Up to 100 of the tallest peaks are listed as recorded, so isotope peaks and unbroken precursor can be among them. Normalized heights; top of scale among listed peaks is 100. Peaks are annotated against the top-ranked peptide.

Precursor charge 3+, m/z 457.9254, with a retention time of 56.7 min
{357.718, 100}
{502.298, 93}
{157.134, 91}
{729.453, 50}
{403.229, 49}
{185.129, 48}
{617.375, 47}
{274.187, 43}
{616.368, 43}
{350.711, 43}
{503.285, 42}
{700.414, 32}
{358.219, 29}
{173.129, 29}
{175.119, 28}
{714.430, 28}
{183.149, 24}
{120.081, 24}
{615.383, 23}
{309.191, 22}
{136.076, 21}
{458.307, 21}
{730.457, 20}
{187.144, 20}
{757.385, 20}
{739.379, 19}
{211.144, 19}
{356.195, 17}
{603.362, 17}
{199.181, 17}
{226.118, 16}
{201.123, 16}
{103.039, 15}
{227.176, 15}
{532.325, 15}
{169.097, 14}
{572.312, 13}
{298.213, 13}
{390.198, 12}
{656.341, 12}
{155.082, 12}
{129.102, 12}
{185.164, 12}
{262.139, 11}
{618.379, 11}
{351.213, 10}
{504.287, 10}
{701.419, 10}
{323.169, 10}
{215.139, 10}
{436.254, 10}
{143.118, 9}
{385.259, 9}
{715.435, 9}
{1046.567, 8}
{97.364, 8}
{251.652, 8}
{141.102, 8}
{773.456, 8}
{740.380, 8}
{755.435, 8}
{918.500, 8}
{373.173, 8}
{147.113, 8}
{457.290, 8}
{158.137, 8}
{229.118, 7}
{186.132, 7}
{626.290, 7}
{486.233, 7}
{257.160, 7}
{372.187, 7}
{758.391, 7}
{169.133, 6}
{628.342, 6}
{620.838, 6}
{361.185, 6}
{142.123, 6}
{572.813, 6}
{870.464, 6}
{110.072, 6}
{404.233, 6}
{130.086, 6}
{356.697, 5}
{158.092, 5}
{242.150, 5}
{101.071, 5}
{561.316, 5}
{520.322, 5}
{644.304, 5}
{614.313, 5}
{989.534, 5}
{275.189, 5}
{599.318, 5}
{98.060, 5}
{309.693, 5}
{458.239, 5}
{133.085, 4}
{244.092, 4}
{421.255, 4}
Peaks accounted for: y1 +R at 175.12; y2 +V at 274.19; y3 +E at 403.23; y4 +V at 502.30; y4++ at 251.65; y5 +I at 615.38; y7 +GT at 773.46; b2 +LP at 211.14; b5 +PGA at 436.25; b6 +Y at 599.32; b7 +G at 656.34; b8 +T at 757.39; b9 +I at 870.46; y1-NH3 at 158.09; y2-NH3 at 257.16; y7-H2O at 755.44; y8-H2O at 918.50; y9-H2O at 989.53; y10-H2O at 1046.57; y11-H2O++ at 572.31; y12-H2O++ at 620.84; b8-H2O at 739.38; a2 at 183.15; a7 at 628.34; internal-PGA at 226.12; internal-PPGA at 323.17; internal-PPGAY at 486.23; immonium Y at 136.08; y2 iso1 at 275.19; y3 iso1 at 404.23; y11-H2O++ iso1 at 572.81; b8-H2O iso1 at 740.38; b8 iso1 at 758.39
Proposed sequence: LPPGAYGTIVEVR (confidence 0.99)
PTMs: none
Elemental formula: C63H102N16O18
Bond coverage: 9 of 12
Taxon: Paracoccus denitrificans
Residues the ladder does not order: L1-P2, P3-A5
Likely interfering peptide: ALLLLQDK, 2+, precursor 457.29. Ions: y1 at 147.11; b2 at 185.13; y2 at 262.14; b3 at 298.21; y3 at 390.20; y4 at 503.29; y5 at 616.37; y6 at 729.45

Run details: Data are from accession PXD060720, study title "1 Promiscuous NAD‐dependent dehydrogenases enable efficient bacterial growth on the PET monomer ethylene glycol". This sample is of Paracoccus denitrificans SD1 origin. Experimental condition: material: cells. Peptides were generated by digestion with trypsin. Acquired on Orbitrap Exploris 480 with HCD.